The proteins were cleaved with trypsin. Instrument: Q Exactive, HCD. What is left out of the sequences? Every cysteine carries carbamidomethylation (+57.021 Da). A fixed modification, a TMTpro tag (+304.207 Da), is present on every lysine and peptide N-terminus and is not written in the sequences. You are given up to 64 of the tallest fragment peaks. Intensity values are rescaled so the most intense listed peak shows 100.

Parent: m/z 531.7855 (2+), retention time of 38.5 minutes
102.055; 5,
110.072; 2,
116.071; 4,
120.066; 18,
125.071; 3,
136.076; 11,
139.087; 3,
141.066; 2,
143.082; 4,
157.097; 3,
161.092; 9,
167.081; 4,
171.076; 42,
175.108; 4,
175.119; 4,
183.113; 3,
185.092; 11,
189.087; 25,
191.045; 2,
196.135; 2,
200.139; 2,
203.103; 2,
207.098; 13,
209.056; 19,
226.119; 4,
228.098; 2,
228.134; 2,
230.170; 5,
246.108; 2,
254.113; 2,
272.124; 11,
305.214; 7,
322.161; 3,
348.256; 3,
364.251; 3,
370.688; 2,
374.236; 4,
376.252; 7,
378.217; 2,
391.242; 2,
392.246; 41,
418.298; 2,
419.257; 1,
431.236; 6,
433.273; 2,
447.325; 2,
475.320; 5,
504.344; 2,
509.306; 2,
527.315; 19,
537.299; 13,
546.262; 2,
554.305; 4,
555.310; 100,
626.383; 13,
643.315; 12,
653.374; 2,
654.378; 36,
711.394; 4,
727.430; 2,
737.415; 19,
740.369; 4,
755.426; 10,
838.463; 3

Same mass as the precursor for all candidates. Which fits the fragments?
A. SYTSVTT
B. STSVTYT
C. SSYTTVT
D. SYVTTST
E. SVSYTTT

D; SYVTTST.

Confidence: 0.99
Peak assignments: y1-H2O at 102.055, y1 at 120.066, Y immonium at 136.076, int. TT-CO at 175.108, int. TT-H2O at 185.092, y2-H2O at 189.087, int. TT at 203.103, y2 at 207.098, cleaved tag at 305.214, a1 at 364.251, b1 at 392.246, a2 at 527.315, b2-H2O at 537.299, b2 at 555.310, a3 at 626.383, b3 at 654.378, a4 at 727.430, b4-H2O at 737.415, b4 at 755.426, b5-H2O at 838.463